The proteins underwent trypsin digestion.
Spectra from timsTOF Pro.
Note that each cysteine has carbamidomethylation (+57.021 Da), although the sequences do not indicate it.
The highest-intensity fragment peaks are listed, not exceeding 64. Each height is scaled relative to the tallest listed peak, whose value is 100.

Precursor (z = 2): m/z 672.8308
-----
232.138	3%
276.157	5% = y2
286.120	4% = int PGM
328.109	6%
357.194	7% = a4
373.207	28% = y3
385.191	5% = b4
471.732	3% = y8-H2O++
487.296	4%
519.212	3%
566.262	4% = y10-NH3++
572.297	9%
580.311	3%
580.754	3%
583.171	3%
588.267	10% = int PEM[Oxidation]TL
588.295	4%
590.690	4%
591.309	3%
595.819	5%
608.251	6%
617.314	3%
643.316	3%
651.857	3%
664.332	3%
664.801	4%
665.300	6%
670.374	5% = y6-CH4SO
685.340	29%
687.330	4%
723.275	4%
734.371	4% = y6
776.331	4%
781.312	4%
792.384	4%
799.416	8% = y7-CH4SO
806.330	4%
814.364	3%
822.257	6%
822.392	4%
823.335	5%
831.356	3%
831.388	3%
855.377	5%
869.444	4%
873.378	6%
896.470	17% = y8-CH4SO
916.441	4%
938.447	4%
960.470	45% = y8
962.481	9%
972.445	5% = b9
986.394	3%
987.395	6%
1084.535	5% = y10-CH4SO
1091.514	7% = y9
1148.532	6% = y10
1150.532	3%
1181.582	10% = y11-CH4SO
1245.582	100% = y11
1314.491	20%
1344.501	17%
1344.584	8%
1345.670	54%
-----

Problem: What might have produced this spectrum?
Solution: VPGMPEM[Oxidation]TLPEK (high, 99%)

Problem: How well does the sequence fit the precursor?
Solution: With a calculated m/z of 672.8305, the error comes to +0.4 ppm.

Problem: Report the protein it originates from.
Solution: Apolipoprotein B-100 isoform X1 (apobb.1, A0A1S3M8X5, Salmo salar), residues 1221 to 1232; number of other genes with the same peptide: 1.